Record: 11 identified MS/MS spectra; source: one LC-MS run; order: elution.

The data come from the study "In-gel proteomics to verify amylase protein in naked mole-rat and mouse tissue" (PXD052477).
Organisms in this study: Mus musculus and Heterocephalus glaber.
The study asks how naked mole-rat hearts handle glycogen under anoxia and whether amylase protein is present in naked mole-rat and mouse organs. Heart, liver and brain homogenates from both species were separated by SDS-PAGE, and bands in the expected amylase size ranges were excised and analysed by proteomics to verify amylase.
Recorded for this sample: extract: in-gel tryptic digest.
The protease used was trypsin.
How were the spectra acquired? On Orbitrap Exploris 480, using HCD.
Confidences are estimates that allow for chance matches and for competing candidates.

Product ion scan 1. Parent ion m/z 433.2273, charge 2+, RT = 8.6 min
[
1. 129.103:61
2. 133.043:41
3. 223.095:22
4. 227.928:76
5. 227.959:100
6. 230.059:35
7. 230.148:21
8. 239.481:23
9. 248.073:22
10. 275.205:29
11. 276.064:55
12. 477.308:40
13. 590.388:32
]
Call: C[Carbamidomethyl]DLTTKK, probability 0.98
Chemical formula: C35H64N10O13S; Neutral mass: 864.440 Da
Interpreted peaks: y1-H2O at 129.103, a1 at 133.043, y4-H2O^2 at 230.148, a2 at 248.073, y2 at 275.205, b2 at 276.064, y4 at 477.308, y5 at 590.388

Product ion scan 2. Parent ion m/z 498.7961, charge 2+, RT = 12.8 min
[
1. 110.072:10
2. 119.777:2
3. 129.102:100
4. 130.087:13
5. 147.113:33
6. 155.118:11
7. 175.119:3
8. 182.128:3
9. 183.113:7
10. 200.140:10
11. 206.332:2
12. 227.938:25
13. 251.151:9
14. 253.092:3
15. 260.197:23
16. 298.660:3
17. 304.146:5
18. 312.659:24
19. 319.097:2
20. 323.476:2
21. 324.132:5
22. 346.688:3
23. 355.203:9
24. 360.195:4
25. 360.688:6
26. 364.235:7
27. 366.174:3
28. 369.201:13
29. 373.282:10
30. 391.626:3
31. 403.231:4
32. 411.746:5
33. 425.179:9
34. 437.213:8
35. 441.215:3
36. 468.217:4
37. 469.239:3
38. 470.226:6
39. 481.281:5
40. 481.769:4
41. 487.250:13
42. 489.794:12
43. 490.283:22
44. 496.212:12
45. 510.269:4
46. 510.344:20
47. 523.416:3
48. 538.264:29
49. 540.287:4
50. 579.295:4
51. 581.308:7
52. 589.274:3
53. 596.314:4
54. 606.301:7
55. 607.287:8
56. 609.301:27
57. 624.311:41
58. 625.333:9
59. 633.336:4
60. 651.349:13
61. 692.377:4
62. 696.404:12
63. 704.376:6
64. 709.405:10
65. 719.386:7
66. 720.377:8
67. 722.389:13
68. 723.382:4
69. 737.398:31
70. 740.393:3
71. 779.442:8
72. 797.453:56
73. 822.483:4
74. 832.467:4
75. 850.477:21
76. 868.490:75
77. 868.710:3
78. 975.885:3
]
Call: KATADHLIK, probability 0.99
Chemical formula: C44H77N13O13; Neutral mass: 995.578 Da
Interpreted peaks: immonium H at 110.072, y1-H2O at 129.102, y1-NH3 at 130.087, y1 at 147.113, b2-H2O at 182.128, b2-NH3 at 183.113, b2 at 200.140, int(HL) at 251.151, int(DH) at 253.092, y2 at 260.197, b6-NH3^2 at 304.146, b6^2 at 312.659, int(ADH) at 324.132, b7-H2O^2 at 360.195, b7-NH3^2 at 360.688, int(HLI) at 364.235, b7^2 at 369.201, y3 at 373.282, int(TADH) at 425.179, int(ADHL) at 437.213, b5-H2O at 469.239, b5-NH3 at 470.226, b5 at 487.250, parent-H2O^2 at 489.794, parent-NH3^2 at 490.283, y4 at 510.344, a6 at 596.314, b6-H2O at 606.301, b6-NH3 at 607.287, b6 at 624.311, y6 at 696.404, a7 at 709.405, b7-H2O at 719.386, b7 at 737.398, y7-H2O at 779.442, y7 at 797.453, a8 at 822.483, b8-H2O at 832.467, b8 at 850.477, y8 at 868.490

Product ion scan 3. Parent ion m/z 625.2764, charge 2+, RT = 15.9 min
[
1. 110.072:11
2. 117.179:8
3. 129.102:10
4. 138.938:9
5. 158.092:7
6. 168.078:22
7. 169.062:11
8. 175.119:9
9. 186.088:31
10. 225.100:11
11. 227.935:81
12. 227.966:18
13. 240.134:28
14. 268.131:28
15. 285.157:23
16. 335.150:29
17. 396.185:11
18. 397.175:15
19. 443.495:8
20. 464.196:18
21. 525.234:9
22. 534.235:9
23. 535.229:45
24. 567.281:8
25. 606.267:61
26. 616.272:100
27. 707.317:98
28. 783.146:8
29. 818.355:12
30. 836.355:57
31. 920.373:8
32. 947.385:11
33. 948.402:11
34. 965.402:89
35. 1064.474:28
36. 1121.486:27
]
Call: QGVEETAAEC[Carbamidomethyl]R, probability 0.99
Chemical formula: C48H80N16O21S; Protein match: 17beta-estradiol 17-dehydrogenase (HSD17B13, A0A0P6JTJ2); Neutral mass: 1248.538 Da
Interpreted peaks: a2 at 158.092, b2-H2O at 168.078, b2-NH3 at 169.062, y1 at 175.119, b2 at 186.088, b3-NH3 at 268.131, b3 at 285.157, y2 at 335.150, b4-H2O at 396.185, b4-NH3 at 397.175, y3 at 464.196, b5-H2O at 525.234, y4 at 535.229, y5 at 606.267, parent-H2O^2 at 616.272, y6 at 707.317, y7-H2O at 818.355, y7 at 836.355, y8-H2O at 947.385, y8 at 965.402, y9 at 1064.474, y10 at 1121.486

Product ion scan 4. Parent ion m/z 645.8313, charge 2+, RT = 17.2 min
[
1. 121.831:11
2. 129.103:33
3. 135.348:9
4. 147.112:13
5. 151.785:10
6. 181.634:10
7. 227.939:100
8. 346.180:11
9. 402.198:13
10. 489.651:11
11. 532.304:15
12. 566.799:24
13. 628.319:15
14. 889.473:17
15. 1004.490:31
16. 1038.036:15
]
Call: ASKDEIDSAVQK, probability 0.90
Chemical formula: C53H91N15O22; Neutral mass: 1289.648 Da
Interpreted peaks: y1-H2O at 129.103, y1 at 147.112, b4 at 402.198, y5 at 532.304, y10^2 at 566.799, y8 at 889.473, y9 at 1004.490

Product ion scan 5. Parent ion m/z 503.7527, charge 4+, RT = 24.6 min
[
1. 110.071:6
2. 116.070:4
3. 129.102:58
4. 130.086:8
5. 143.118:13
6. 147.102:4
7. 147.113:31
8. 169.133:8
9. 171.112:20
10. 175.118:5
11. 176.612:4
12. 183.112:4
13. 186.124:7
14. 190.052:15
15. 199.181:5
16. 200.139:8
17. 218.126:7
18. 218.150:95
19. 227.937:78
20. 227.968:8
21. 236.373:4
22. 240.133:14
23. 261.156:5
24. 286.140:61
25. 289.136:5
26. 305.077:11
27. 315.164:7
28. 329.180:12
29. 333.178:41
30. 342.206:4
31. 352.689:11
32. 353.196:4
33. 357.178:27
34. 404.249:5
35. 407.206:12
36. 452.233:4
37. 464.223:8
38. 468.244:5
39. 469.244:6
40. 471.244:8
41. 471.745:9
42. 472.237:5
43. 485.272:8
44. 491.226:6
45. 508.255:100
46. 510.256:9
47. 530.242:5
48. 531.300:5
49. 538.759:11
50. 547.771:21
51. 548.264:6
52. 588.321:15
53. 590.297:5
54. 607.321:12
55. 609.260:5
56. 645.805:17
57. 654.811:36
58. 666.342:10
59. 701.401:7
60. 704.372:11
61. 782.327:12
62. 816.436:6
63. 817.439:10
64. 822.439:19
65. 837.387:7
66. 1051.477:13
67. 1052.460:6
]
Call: EKSVQQHAGEVDPVTTMR, probability 0.90
Chemical formula: C83H138N26O30S; Protein match: Hydroxyacylglutathione hydrolase, mitochondrial (Hagh, A0A0A7HSI1); Neutral mass: 2010.982 Da
Interpreted peaks: immonium H at 110.071, y1 at 175.118, b2-H2O at 240.133, int(GEV) at 286.140, y2-NH3 at 289.136, int(SVQ) at 315.164, y6^2 at 352.689, int(AGEV) at 357.178, y3 at 407.206, y4-NH3 at 491.226, y4 at 508.255, b10-H2O^2 at 538.759, y5-NH3 at 590.297, y5 at 607.321, b12-H2O^2 at 645.805, b12^2 at 654.811, y6 at 704.372

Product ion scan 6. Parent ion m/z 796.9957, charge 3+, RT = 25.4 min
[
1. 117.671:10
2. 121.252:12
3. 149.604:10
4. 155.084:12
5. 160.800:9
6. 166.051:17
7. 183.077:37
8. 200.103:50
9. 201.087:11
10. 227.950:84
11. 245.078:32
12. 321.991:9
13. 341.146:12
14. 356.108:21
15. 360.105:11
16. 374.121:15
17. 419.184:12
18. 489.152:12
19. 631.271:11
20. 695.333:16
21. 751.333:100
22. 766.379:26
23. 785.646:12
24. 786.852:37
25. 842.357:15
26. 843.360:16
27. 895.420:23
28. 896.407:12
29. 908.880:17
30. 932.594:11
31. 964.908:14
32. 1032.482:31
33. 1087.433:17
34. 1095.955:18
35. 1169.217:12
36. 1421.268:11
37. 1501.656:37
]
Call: AQEDEDEAPDQEHEAYLRED, probability 0.90
Chemical formula: C97H141N27O44; Neutral mass: 2387.965 Da
Interpreted peaks: b2-NH3 at 183.077, b2 at 200.103, int(EA) at 201.087, y2-H2O at 245.078, int(PDQ) at 341.146, int(EDE-H2O) at 356.108, int(DED) at 360.105, int(EDE) at 374.121, y3 at 419.184, y5 at 695.333, y12^2 at 751.333, y6 at 766.379, y13^2 at 786.852, y14-H2O^2 at 842.357, y7 at 895.420, y15^2 at 908.880, y16-NH3^2 at 964.908, y8 at 1032.482, y12 at 1501.656

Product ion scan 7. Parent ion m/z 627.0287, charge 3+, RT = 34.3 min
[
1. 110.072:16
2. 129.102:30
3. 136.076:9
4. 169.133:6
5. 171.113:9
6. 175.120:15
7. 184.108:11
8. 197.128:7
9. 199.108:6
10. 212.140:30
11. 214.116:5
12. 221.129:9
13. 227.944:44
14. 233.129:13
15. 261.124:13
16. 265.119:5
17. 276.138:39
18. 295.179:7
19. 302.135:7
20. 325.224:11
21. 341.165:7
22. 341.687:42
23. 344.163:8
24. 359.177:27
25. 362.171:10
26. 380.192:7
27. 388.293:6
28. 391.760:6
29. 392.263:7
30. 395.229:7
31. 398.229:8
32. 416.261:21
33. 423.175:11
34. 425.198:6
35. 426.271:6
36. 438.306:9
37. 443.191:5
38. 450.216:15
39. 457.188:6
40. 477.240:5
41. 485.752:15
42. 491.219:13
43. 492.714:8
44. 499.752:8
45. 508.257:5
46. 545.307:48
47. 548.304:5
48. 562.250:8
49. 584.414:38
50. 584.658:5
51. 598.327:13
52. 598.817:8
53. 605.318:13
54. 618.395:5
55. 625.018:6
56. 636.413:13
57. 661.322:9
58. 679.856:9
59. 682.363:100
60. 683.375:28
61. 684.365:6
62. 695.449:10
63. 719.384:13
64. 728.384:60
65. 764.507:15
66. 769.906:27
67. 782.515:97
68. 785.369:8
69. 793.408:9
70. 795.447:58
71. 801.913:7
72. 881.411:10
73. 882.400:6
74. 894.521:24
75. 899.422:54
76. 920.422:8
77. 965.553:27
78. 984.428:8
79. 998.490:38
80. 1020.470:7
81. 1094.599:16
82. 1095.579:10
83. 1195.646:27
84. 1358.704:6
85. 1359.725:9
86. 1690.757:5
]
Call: DGLQNEKNVVPTPVKIK, probability 0.90
Chemical formula: C83H143N23O26; Protein match: Hydroxymethylglutaryl-CoA lyase, mitochondrial (Hmgcl, G5BHY0); Neutral mass: 1878.064 Da
Interpreted peaks: y1-H2O at 129.102, int(PVK) at 325.224, y3 at 388.293, y7^2 at 391.760, int(VPTP) at 395.229, int(TPVK) at 426.271, int(PVKI) at 438.306, b8^2 at 450.216, b9^2 at 499.752, y5 at 584.414, int(PTPVKI) at 636.413, y7-H2O at 764.507, y7 at 782.515, b8-H2O at 881.411, b8-NH3 at 882.400, b8 at 899.422, b9 at 998.490
Looks chimeric with: M[Oxidation]KM[Oxidation]PYTEAVIHEIQR [z=3] - y1 at 175.120, b2 at 276.138, y3 at 416.261, b3 at 423.175, y4 at 545.307, y5 at 682.363, y6 at 795.447, y7 at 894.521, y8 at 965.553, y9 at 1094.599, y10 at 1195.646, y11 at 1358.704

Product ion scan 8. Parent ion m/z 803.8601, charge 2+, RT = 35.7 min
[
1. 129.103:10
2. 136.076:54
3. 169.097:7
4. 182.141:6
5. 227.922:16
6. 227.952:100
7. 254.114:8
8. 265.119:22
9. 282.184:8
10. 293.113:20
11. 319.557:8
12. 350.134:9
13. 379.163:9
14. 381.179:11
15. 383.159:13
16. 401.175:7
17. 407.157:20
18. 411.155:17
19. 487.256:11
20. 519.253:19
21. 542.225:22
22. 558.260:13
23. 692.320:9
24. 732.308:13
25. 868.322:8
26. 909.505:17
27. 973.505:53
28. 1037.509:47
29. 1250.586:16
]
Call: YEGGYPALM[Oxidation]EVM[Oxidation]SK, probability 0.90
Chemical formula: C70H107N15O24S2; Neutral mass: 1605.706 Da
Interpreted peaks: y1-H2O at 129.103, immonium Y at 136.076, a2 at 265.119, b2 at 293.113, b3 at 350.134, a4 at 379.163, y3 at 381.179, b4 at 407.157, y9-CH4SO^2 at 487.256, y9^2 at 519.253, int(PALM[Oxidation]E) at 558.260, y9-CH4SO at 973.505, y9 at 1037.509

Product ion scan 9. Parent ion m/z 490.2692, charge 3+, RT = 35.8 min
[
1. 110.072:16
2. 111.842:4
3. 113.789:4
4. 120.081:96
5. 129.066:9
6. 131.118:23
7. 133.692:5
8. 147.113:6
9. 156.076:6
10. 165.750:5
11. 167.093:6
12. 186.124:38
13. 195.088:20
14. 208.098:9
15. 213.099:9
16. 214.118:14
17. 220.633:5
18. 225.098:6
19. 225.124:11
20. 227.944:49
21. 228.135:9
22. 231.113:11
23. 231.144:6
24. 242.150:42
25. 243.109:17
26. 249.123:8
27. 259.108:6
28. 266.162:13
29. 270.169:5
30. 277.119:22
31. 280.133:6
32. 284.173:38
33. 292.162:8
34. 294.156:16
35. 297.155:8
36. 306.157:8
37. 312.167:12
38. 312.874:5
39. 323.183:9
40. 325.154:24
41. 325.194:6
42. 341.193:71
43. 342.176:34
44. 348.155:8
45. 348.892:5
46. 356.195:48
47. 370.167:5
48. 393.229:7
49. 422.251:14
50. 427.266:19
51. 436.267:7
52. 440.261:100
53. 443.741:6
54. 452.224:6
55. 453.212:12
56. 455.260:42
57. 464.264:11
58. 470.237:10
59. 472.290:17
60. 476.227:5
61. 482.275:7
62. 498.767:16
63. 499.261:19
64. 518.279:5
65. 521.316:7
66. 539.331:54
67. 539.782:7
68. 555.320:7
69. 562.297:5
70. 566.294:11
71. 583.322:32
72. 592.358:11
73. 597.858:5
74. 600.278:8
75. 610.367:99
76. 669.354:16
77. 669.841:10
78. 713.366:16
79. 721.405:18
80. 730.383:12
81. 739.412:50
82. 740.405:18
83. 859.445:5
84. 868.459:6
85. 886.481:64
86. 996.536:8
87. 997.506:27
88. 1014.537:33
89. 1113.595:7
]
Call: IQNVQFEAVVGHK, probability 0.99
Chemical formula: C66H105N19O19; Neutral mass: 1467.786 Da
Interpreted peaks: immonium H at 110.072, immonium F at 120.081, y1 at 147.113, int(GH-CO) at 167.093, int(NV-CO) at 186.124, int(GH) at 195.088, int(NV) at 214.118, y4^2 at 220.633, b2-NH3 at 225.124, int(VQ) at 228.135, b2 at 242.150, int(QN) at 243.109, int(FE-CO) at 249.123, int(FE-H2O) at 259.108, y2-H2O at 266.162, y5^2 at 270.169, int(FE) at 277.119, y2 at 284.173, int(VGH) at 294.156, y3-H2O at 323.183, y3 at 341.193, int(QNV) at 342.176, int(FEA) at 348.155, b3 at 356.195, y4-H2O at 422.251, a4 at 427.266, y4 at 440.261, y8^2 at 443.741, b4 at 455.260, int(QNVQ) at 470.237, y9-H2O^2 at 498.767, y9-NH3^2 at 499.261, y5 at 539.331, b5-NH3 at 566.294, b5 at 583.322, y6 at 610.367, y12-H2O^2 at 669.354, y12-NH3^2 at 669.841, b6-NH3 at 713.366, y7-H2O at 721.405, b6 at 730.383, y7 at 739.412, b7 at 859.445, y8-H2O at 868.459, y8 at 886.481, y9-H2O at 996.536, y9-NH3 at 997.506, y9 at 1014.537, y10 at 1113.595

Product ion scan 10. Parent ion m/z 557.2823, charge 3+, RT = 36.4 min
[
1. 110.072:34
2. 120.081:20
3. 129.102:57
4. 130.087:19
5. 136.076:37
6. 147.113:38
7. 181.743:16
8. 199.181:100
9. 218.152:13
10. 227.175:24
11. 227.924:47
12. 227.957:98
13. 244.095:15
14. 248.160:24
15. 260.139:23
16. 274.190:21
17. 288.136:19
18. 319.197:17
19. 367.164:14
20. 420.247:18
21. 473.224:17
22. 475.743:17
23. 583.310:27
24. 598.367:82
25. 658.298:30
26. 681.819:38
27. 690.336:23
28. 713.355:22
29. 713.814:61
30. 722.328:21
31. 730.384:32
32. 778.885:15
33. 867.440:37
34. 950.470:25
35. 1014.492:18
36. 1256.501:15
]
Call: ILQDSVM[Oxidation]HFYTATK, probability 0.99
Chemical formula: C75H116N18O23S; Neutral mass: 1668.825 Da
Interpreted peaks: immonium H at 110.072, immonium F at 120.081, y1-H2O at 129.102, y1-NH3 at 130.087, immonium Y at 136.076, y1 at 147.113, a2 at 199.181, b2 at 227.175, int(QD) at 244.095, y2 at 248.160, y3 at 319.197, y4 at 420.247, y5 at 583.310, y11^2 at 658.298, y12-CH4SO^2 at 690.336, y6-NH3 at 713.355, y12-NH3^2 at 713.814, y12^2 at 722.328, y6 at 730.384, y13^2 at 778.885, y7 at 867.440, y8-CH4SO at 950.470

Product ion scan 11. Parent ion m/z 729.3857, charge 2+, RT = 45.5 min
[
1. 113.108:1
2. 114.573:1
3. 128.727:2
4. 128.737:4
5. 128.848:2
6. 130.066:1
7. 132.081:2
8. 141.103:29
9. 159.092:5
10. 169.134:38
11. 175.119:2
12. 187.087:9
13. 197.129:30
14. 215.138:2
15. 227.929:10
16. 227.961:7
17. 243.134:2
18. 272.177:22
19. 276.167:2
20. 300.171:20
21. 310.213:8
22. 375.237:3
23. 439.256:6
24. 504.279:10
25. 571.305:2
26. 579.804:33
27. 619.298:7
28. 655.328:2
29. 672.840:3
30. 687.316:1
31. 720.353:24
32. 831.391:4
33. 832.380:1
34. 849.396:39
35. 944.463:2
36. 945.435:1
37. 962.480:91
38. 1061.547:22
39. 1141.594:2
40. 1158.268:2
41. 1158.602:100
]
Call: LWPVLETDEVTR, probability 0.99
Chemical formula: C66H104N16O21; Neutral mass: 1456.757 Da
Interpreted peaks: immonium W at 159.092, int(PV-CO) at 169.134, y1 at 175.119, int(PV) at 197.129, int(LE-CO) at 215.138, int(LE) at 243.134, a2 at 272.177, y2 at 276.167, b2 at 300.171, int(PVL) at 310.213, y3 at 375.237, int(PVLE) at 439.256, y4 at 504.279, y10^2 at 579.804, int(PVLETD) at 655.328, y11^2 at 672.840, y6 at 720.353, y7-H2O at 831.391, y7 at 849.396, y8-H2O at 944.463, y8 at 962.480, y9 at 1061.547, y10 at 1158.602